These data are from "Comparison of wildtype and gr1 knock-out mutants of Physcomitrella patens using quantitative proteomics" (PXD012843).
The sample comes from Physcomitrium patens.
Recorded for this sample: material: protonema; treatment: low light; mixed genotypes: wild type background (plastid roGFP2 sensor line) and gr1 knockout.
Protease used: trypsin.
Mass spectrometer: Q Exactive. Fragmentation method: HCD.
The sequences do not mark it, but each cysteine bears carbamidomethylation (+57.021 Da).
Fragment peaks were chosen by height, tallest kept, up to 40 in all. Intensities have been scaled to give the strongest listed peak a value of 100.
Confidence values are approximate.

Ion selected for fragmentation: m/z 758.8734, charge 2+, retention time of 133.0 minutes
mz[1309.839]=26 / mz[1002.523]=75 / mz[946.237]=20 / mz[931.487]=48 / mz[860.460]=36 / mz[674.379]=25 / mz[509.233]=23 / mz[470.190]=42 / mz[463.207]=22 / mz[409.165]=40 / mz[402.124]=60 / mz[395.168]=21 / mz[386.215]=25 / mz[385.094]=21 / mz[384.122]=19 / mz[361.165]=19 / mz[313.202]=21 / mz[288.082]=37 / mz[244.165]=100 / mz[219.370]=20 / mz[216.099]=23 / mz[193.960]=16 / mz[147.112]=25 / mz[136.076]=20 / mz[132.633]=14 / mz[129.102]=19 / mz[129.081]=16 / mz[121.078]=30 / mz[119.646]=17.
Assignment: DGDNIAAGESIMVPK [0.99]
Mods: none | Elemental formula: C63H105N17O24S | Calculated monoisotopic mass: 1515.7239 Da | Mass error: +5.5 ppm | Residues whose order the peaks leave open: D1-D3, G8-E9, S10-V13
Assignments: [(129.102, "y(1)-H2O"), (147.112, "y(1)"), (244.165, "y(2)"), (288.082, "b(3)"), (385.094, "b(4)-NH3"), (402.124, "b(4)"), (674.379, "y(6)"), (860.460, "y(8)"), (931.487, "y(9)"), (1002.523, "y(10)")]